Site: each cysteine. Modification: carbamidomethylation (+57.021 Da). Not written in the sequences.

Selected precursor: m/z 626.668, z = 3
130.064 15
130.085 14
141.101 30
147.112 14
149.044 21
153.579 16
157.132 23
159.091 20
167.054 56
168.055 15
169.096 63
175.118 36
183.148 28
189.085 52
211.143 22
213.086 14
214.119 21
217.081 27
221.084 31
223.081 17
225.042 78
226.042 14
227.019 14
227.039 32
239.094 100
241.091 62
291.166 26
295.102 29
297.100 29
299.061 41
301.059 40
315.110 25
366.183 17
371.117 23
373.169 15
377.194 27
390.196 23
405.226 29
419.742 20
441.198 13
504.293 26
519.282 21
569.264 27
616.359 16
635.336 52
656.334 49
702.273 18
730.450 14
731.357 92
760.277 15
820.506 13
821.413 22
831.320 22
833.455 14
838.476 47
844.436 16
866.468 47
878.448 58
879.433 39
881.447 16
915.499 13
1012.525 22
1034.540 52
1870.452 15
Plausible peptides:
1. ALDRAEPLPALPDLDSGK [90%]
Theoretical neutral mass: 1876.9894 Da; Matched intensity: 22%; Cleavages seen: 8 of 17; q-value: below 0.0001; Species: Nitrospira moscoviensis; Observed mass: 1876.982 Da; Order taken from the database: A1-E6, P9-A10, P12-D13, L14-D15, S16-G17
Fragment assignments:
130.085  y_1-NH3
147.112  y_1
157.132  a_2
291.166  y_3
366.183  y_7^2+
377.194  b_7^2+
519.282  y_5
656.334  b_6
731.357  y_7
838.476  a_8
844.436  y_8
866.468  b_8
1012.525  y_10

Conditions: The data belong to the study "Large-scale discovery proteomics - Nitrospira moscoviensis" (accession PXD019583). Taxonomy: Nitrospira moscoviensis. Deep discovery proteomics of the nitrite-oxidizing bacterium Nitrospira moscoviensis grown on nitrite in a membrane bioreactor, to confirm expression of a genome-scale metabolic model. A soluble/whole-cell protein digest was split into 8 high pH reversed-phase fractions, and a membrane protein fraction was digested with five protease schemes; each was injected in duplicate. Conditions of this sample: run type: fraction series; strain: M-1; genome: NZ_CP011801.1; material: cells; medium: NOB mineral salts medium with nitrite; setting: membrane bioreactor, steady state; extract: soluble protein fraction, high pH reversed-phase fractionated; fraction: high pH fraction 8. The peptides result from digestion with trypsin. Acquisition was done on Q Exactive.